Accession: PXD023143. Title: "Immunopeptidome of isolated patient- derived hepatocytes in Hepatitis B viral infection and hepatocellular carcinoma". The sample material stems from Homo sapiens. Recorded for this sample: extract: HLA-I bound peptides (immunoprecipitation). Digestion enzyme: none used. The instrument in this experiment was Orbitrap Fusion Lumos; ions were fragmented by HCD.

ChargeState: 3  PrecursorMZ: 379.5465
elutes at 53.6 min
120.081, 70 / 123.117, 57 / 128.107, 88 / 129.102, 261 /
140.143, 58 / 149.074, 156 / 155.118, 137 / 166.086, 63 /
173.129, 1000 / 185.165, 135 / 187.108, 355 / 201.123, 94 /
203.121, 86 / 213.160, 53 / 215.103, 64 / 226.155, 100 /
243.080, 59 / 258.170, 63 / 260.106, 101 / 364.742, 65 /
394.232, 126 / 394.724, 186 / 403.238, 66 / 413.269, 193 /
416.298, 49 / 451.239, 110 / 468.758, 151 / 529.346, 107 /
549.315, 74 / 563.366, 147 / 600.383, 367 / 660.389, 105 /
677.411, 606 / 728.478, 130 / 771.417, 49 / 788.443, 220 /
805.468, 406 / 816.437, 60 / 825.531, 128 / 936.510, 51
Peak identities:
y3: 416.298
y4: 563.366
y5: 677.411
y6: 805.468
y6²⁺: 403.238
y7: 936.510
y7²⁺: 468.758
b2: 201.123
y1-H2O: 129.102
y5-NH3: 660.389
y6-NH3: 788.443
y6-NH3²⁺: 394.724
a2: 173.129
internal MQ: 260.106
imm. F: 120.081
Leading candidate: TVMQNFRLK
Confidence in the match: 99%
Modified residues: none
Chemical formula: C50H85N15O13S
Mass error: +0.4 ppm
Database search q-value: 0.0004
Measured neutral mass: 1135.618 Da
Residues whose order the peaks leave open: T1-V2, R7-K9
Further peaks fit a co-eluting peptide: IVVPKAAIVAR, charge 3, m/z 379.59; its peaks: b2 213.160, y5 529.346, y6 600.383, y7 728.478, y8 825.531